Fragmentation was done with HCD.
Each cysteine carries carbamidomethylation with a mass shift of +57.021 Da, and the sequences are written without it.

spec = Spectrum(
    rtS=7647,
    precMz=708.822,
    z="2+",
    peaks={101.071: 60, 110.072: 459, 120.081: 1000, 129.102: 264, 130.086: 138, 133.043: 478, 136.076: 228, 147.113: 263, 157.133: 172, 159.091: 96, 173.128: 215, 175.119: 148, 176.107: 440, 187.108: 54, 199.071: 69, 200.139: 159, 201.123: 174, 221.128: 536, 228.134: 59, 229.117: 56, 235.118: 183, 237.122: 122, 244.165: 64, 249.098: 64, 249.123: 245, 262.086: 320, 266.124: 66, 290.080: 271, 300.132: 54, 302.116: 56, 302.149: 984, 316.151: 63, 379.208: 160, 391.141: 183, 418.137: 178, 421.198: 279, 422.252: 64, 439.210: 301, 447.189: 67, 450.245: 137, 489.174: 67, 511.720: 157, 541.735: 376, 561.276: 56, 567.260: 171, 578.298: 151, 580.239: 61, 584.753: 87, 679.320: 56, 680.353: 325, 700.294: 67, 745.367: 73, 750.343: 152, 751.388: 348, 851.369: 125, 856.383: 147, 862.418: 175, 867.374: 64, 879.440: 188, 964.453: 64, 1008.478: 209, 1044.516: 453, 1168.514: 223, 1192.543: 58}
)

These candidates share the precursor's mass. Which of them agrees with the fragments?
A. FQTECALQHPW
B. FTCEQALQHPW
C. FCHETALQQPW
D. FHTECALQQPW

Choice B (FTCEQALQHPW). Matched b and y ions: 5 for A, 10 for B, 1 for C and 1 for D.

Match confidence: 0.99
Peaks accounted for: imm(Q) = 101.071, imm(H) = 110.072, imm(F) = 120.081, imm(C(cam)) = 133.043, imm(W) = 159.091, a(2) = 221.128, internal-HP = 235.118, b(2) = 249.123, internal-TC = 262.086, internal-QH = 266.124, internal-CE = 290.080, y(2) = 302.149, internal-LQH = 379.208, b(3)-H2O = 391.141, internal-CEQ = 418.137, y(3)-H2O = 421.198, y(3) = 439.210, internal-ALQH = 450.245, internal-CEQA = 489.174, y(4) = 567.260, y(9)++ = 584.753, y(5) = 680.353, y(6) = 751.388, y(7)-NH3 = 862.418, y(7) = 879.440, y(8) = 1008.478, y(9) = 1168.514